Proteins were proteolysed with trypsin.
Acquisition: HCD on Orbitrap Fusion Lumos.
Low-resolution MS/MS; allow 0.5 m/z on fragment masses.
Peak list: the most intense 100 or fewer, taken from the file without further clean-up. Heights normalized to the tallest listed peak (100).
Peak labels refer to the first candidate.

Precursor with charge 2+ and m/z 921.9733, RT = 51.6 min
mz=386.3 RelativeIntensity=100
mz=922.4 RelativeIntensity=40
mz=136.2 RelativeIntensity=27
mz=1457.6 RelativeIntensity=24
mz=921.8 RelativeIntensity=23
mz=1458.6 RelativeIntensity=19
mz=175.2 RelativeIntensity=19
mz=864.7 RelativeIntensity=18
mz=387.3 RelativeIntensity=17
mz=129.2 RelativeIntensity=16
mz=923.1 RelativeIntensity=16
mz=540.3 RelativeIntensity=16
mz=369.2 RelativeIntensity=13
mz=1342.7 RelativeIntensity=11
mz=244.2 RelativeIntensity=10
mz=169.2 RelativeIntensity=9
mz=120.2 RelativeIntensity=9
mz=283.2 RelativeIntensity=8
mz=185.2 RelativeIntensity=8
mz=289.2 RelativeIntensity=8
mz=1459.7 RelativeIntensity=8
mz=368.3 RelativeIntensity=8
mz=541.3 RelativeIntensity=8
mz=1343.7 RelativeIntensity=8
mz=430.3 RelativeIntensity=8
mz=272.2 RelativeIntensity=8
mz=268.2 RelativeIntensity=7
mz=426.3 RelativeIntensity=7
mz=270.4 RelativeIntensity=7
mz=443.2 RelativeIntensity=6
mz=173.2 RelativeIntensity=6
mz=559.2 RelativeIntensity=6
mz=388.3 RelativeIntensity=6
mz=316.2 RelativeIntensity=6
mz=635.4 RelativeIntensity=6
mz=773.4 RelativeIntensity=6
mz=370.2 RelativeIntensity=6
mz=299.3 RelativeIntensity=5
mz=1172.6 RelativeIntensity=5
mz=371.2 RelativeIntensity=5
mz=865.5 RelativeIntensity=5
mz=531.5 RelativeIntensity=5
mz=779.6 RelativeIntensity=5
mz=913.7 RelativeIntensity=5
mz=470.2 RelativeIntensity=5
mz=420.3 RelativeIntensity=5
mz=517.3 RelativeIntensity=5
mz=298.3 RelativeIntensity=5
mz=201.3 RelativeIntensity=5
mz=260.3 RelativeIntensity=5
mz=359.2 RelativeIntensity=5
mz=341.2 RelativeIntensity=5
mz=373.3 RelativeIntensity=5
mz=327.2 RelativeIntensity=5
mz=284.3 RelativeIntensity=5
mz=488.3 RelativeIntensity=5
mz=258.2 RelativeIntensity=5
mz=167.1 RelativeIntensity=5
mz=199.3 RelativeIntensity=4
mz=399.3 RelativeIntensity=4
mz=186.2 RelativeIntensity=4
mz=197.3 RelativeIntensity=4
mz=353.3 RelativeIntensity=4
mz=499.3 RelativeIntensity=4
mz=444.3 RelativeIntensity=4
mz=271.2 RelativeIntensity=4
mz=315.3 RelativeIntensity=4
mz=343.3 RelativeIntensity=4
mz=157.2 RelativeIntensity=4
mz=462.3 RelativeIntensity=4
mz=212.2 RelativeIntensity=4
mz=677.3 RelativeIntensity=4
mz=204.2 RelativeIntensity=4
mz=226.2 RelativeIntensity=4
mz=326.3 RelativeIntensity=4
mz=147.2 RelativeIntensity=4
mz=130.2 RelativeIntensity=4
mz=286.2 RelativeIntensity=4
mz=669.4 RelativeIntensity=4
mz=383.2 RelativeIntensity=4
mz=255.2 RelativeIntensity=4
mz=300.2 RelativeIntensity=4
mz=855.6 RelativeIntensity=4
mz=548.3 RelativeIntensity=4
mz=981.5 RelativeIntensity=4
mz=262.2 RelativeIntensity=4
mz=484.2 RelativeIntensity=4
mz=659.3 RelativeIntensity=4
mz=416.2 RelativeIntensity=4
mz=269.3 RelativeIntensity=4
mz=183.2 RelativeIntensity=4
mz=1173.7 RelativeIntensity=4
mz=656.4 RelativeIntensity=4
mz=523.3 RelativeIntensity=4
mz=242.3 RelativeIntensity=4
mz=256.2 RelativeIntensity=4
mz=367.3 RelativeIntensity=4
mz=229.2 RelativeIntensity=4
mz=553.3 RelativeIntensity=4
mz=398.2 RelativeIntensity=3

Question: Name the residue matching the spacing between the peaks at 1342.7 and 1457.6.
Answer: Subtraction gives 114.9, which matches the residue mass of aspartate (D) (115.0).

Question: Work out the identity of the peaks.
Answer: 175.2 (y1), 289.2 (y2), 386.3 (y3), 864.7 (y15 2+), 173.2 (b2), 286.2 (b3), 383.2 (b4), 553.3 (b6), 1342.7 (b12), 1457.6 (b13), 157.2 (y1-H2O), 272.2 (y2-NH3), 368.3 (y3-H2O), 369.2 (y3-NH3), 484.2 (y4-NH3), 268.2 (b3-H2O), 258.2 (a3), 426.3 (a5), 136.2 (immonium Y), 387.3 (y3 iso1), 1343.7 (b12 iso1), 1458.6 (b13 iso1)

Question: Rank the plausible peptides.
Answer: DGIPAVVERLEYDPNR (prob. 0.99)

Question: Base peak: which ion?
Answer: mz=386.3; ion=y3; description=the last 3 residues (PNR), charge 1+

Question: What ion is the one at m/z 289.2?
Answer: Identity of m/z 289.2: y2 - the last 2 residues (NR), charge 1+.